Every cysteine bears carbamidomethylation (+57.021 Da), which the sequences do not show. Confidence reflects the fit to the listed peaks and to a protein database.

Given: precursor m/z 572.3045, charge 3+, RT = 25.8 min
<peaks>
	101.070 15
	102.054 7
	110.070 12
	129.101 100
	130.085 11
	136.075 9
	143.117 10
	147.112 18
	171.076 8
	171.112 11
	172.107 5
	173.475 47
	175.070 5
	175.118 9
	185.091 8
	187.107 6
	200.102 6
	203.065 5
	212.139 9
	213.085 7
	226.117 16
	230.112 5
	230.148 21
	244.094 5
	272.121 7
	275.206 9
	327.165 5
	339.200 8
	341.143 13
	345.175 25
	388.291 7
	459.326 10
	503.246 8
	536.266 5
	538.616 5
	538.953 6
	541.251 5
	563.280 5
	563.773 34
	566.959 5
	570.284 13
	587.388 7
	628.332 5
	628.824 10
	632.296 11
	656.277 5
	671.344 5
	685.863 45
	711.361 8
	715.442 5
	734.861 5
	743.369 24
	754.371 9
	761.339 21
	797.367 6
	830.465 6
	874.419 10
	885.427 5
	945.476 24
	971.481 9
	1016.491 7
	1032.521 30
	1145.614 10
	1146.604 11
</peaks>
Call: TKDPQLSDDQQALKK - 99%
PTMs: none | Calculated monoisotopic mass: 1713.8897 Da | Backbone bonds with an ion: 12 of 14 | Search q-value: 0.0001 | Protein match: Complement C3-like protein (ROHU_021248, A0A498MZG2) | Taxon: Labeo rohita | Order not fixed by the main ion series: P4-Q5, S7-D8
Labelled peaks:
147.112 y1
275.206 y2
388.291 y3
459.326 y4
587.388 y5
715.442 y6
830.465 y7
1032.521 y9
1145.614 y10
685.863 y12^2
743.369 y13^2
538.616 y14^3
230.148 b2
345.175 b3
570.284 b5
885.427 b8
129.101 y1-18
130.085 y1-17
628.332 y11-18^2
628.824 y11-17^2
734.861 y13-17^2
212.139 b2-18
327.165 b3-18
339.200 int(PQL)
341.143 int(DPQ)
101.070 imm(Q)
538.953 y14^3 iso1
Apparently also in the isolation window: QAALEEEQAR (2+), giving y1 175.118, b2 200.102, y5 632.296, y6 761.339, y7 874.419, y9 1016.491

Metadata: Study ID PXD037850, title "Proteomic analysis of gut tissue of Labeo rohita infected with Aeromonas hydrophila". organism=Labeo rohita. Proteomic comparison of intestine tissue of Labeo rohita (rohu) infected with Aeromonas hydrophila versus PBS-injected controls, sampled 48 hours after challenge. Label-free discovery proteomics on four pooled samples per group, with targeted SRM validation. Sample details: material: intestine tissue; treatment: vehicle (PBS injection); time: 48 hours post infection. Proteolysis: trypsin. The mass spectrometer used was Orbitrap Fusion, with HCD as the fragmentation method.